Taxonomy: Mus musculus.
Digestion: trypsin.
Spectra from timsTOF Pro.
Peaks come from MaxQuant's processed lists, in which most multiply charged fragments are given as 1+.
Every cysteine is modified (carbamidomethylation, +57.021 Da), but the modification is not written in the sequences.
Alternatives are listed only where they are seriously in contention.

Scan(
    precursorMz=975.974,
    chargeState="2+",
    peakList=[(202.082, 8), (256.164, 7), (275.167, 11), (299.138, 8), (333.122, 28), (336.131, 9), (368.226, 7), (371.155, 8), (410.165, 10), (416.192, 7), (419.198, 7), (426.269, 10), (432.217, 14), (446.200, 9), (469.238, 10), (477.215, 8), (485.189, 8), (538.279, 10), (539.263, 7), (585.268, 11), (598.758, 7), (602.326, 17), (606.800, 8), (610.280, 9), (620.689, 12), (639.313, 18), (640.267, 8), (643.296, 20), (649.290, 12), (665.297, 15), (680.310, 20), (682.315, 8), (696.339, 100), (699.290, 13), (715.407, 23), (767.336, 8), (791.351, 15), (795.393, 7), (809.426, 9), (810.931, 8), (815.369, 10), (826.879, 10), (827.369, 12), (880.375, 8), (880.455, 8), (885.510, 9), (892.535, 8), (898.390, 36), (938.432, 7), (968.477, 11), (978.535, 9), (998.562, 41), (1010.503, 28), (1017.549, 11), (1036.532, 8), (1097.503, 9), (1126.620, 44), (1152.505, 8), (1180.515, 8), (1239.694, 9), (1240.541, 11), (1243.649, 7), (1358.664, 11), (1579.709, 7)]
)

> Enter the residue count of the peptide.
17 residues in total.

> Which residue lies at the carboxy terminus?
Arginine, i.e. R.

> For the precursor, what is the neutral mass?
M = (m/z − 1.00728) × 2 = 1949.933 Da.

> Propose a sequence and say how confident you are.
SNMIFSYVEAIGTPEHR 99%

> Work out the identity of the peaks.
538.279 is y4; 639.313 is y5; 696.339 is y6; 809.426 is y7; 880.455 is y8; 1358.664 is y12; 202.082 is b2; 333.122 is b3; 446.200 is b4; 680.310 is b6; 432.217 is y8-NH3^2+

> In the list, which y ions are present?
y4, y5, y6, y7, y8 and y12.

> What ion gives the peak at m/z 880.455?
What appears at m/z 880.455 is y8, namely the last 8 residues (AIGTPEHR), charge 1+.

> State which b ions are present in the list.
b2, b3, b4 and b6.

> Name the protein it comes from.
Thioredoxin domain-containing protein 16 (Txndc16, Q7TN22), residues 159 to 175.